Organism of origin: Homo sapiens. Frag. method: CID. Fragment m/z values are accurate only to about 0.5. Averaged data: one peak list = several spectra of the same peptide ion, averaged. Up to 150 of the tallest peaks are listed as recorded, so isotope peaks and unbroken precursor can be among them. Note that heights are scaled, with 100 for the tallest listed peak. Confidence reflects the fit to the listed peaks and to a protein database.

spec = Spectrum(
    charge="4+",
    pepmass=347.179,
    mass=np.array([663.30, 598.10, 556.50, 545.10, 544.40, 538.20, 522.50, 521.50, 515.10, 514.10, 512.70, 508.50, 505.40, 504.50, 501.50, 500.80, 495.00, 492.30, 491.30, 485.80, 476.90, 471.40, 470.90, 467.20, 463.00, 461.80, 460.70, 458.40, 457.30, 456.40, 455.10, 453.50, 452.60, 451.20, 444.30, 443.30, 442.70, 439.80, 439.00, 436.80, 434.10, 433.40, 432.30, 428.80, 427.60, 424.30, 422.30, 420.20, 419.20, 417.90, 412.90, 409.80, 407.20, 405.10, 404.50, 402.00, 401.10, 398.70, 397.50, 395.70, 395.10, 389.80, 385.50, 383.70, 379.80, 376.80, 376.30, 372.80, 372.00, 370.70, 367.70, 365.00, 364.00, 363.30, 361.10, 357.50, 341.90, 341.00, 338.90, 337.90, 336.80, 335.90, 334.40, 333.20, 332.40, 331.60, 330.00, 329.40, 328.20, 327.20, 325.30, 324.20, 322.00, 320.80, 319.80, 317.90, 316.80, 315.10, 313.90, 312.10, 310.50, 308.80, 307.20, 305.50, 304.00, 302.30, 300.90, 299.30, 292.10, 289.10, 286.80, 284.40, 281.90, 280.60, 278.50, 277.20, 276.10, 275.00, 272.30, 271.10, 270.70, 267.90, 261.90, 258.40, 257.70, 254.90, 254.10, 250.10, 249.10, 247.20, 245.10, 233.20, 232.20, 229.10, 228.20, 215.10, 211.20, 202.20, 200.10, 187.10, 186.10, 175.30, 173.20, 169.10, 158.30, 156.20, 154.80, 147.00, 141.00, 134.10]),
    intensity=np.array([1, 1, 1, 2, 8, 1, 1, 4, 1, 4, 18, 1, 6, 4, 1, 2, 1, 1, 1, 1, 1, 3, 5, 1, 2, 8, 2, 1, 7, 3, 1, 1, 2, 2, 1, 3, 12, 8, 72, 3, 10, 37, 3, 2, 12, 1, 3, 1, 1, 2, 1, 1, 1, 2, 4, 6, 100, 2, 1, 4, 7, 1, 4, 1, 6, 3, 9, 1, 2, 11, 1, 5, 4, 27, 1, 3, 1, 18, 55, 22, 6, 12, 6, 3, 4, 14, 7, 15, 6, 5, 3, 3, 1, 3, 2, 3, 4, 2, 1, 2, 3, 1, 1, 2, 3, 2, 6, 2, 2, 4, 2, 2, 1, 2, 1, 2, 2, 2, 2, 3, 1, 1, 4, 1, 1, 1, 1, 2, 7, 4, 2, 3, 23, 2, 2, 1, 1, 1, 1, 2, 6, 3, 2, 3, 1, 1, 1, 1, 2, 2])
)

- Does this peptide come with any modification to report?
  Yes, the peptide bears oxidation on M8.

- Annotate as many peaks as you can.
  y2 +GR (232.20), y9++ (544.40), y9+++ (363.30), y10+++ +I (401.10), y11+++ +N (439.00), b2 +AN (186.10), b9-NH3++ or b9-H2O++ (512.70)

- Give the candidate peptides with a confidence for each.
  ANISHKDM(ox)QLGR [99%]

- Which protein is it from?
  Complement C5 (C5, P01031), residues 740 to 751.

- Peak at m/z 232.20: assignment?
  m/z 232.20 is assigned as y2, that is, the last 2 residues (GR), charge 1+.